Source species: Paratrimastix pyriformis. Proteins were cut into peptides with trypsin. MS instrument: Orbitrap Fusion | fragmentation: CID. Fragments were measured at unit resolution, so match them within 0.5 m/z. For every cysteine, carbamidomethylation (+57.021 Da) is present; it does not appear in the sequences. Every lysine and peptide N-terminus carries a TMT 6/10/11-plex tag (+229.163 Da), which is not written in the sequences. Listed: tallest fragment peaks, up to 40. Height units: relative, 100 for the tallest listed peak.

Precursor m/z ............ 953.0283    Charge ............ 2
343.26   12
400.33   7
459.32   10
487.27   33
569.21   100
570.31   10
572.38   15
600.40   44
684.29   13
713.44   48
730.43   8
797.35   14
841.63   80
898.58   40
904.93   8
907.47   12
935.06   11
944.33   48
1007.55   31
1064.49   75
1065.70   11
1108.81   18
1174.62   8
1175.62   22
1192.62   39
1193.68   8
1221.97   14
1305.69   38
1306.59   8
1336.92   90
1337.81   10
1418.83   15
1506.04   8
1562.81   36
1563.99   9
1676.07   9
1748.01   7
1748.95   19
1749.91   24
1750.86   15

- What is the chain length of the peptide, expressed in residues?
  15 residues long.

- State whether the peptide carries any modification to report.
  No, none.

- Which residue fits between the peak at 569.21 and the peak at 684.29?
  Peak-to-peak difference 115.08; matches aspartate (D), residue mass 115.03.

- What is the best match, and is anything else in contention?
  LGSLLQGPILDCFSR
ID confidence: 0.99
Other contenders: nothing close

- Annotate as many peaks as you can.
  569.21 -> y4, 1336.92 -> b11, 841.63 -> b6, 1064.49 -> y9, 713.44 -> b5, 944.33 -> p-H2O^2, 600.40 -> b4, 898.58 -> b7, 1192.62 -> y10, 1305.69 -> y11, 1562.81 -> y14, 487.27 -> b3, 1007.55 -> y8, 1175.62 -> y10-NH3, 1108.81 -> b9, 1418.83 -> y12, 572.38 -> a4, 1221.97 -> b10, 797.35 -> y6, 684.29 -> y5, 343.26 -> b1, 459.32 -> a3, 1337.81 -> b11 iso1, 570.31 -> y4 iso1, 1563.99 -> y14 iso1, 1174.62 -> y10-H2O, 1306.59 -> y11 iso1, 1193.68 -> y10 iso1, 400.33 -> b2

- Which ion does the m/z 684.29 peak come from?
  The ion y5 gives the peak at m/z 684.29; it corresponds to the last 5 residues (DCFSR), charge 1+.

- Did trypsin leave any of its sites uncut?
  Zero.